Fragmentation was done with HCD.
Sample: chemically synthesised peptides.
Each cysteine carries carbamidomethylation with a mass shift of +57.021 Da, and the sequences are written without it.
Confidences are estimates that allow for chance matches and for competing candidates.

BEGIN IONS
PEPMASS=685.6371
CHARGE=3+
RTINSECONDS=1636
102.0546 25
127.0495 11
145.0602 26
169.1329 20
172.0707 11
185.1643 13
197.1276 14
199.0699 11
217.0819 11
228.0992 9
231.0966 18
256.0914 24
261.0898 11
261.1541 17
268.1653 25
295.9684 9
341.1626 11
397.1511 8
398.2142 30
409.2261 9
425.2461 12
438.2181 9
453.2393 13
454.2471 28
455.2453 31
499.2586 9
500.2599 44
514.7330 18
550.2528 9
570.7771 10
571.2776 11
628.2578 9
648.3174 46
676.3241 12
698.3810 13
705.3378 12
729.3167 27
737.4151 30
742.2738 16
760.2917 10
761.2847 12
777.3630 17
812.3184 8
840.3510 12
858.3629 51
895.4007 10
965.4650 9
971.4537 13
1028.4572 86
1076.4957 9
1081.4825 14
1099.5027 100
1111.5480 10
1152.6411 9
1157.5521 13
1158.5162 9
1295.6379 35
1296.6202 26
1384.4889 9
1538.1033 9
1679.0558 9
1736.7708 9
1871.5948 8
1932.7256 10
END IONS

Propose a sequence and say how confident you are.
GSEGGNGSNPVAGLETDDHGGK 99%

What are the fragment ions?
261.1541: y(3), 398.2142: y(4), 628.2578: y(6), 729.3167: y(7), 858.3629: y(8), 971.4537: y(9), 1028.4572: y(10), 514.7330: y(10) 2+, 1099.5027: y(11), 550.2528: y(11) 2+, 1295.6379: y(13), 648.3174: y(13) 2+, 705.3378: y(14) 2+, 777.3630: y(16) 2+, 145.0602: b(2), 760.2917: b(9), 840.3510: y(8)-H2O, 1081.4825: y(11)-H2O, 127.0495: b(2)-H2O, 256.0914: b(3)-H2O, 742.2738: b(9)-H2O, 169.1329: PV-CO internal, 172.0707: GN internal, 197.1276: PV internal, 199.0699: SE-H2O internal, 217.0819: SE internal, 231.0966: ET internal, 268.1653: PVA internal, 102.0546: Imm-E

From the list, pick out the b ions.
b2 and b9.

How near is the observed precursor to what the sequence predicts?
The mass error is -2.1 ppm, as the calculated m/z is 685.6385.